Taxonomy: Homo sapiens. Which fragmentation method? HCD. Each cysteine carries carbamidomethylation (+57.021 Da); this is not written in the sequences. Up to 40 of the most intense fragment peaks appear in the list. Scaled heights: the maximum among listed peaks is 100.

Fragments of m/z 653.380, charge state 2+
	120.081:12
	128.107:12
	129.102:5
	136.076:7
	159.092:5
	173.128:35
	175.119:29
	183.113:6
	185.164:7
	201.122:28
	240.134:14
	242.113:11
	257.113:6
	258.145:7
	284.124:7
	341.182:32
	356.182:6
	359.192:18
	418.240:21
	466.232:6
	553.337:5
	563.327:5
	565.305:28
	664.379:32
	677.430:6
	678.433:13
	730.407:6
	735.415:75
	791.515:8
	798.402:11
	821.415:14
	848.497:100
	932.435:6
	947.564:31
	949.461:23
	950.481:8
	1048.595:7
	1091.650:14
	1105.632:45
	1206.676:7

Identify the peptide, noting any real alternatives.
VTGTVLAVFGSVR (99%)

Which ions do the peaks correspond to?
175.119	y1
418.240	y4
565.305	y5
664.379	y6
735.415	y7
848.497	y8
947.564	y9
1105.632	y11
1206.676	y12
201.122	b2
258.145	b3
359.192	b4
183.113	b2-H2O
240.134	b3-H2O
341.182	b4-H2O
553.337	b6-H2O
173.128	a2
120.081	immonium F

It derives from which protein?
DNA polymerase delta subunit 2 (POLD2, P49005), residues 154 to 166.

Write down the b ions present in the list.
b2, b3 and b4.

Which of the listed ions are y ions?
y1, y4, y5, y6, y7, y8, y9, y11 and y12.

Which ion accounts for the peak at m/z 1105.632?
Assignment for m/z 1105.632: y11, i.e. the last 11 residues (GTVLAVFGSVR), charge 1+.